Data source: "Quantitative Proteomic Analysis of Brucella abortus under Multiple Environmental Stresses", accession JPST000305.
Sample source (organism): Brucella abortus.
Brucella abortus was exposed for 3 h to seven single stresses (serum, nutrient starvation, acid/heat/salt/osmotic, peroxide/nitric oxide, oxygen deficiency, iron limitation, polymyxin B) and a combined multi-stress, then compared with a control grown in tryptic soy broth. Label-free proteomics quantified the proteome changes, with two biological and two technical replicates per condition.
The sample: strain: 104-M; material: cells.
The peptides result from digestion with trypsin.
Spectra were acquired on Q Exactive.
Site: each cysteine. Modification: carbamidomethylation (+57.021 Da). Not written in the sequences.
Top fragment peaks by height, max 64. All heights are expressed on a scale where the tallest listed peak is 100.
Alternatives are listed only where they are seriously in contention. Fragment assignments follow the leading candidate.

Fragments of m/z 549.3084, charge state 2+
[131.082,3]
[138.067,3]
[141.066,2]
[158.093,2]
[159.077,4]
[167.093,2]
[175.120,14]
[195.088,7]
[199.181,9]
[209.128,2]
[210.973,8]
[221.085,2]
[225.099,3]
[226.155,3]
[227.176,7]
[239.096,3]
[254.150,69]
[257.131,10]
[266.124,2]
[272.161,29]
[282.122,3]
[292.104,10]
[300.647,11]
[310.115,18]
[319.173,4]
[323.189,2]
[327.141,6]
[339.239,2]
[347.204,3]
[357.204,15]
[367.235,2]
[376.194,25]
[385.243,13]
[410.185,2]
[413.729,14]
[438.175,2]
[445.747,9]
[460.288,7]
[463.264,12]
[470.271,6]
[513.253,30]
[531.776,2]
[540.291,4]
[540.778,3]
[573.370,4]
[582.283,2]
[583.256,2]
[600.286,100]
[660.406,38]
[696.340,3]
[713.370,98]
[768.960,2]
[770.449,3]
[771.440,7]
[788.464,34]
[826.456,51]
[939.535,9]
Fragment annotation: y1 +R (175.120), y3 +GS (319.173), y4 +G (376.194), y5 +H (513.253), y5++ (257.131), y6 +S (600.286), y6++ (300.647), y7 +L (713.370), y8 +L (826.456), y8++ (413.729), y9 +L (939.535), y9++ (470.271), b2 +GT (159.077), b3 +L (272.161), b4 +L (385.243), y1-NH3 (158.093), y6-NH3 (583.256), y7-NH3 (696.340), b2-H2O (141.066), b3-H2O (254.150), b4-H2O (367.235), a2 (131.082), int(HG-CO) (167.093), int(HG) (195.088), int(LL-CO) (199.181), int(SH) (225.099), int(LL) (227.176), int(SHG) (282.122)
Leading candidate: GTLLLSHGGSR
Certainty: very high, 99%
Modifications: none
Calculated monoisotopic mass: 1096.5989 Da
Precursor mass error: +3.0 ppm
Backbone bonds with an ion: 8 of 10
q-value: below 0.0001
Protein match: D-galactose 1-dehydrogenase, hypothetical (BruAb2_0292, Q579F8)
Position in protein: 242-252
Residues the ladder does not order: G1-T2, G9-S10
Probable second peptide in the scan: DGHQSLLATR, 2+, precursor 549.29. Ions: b3 (310.115), y3 (347.204), b4 (438.175), y4 (460.288), y5 (573.370), y6 (660.406), y7 (788.464)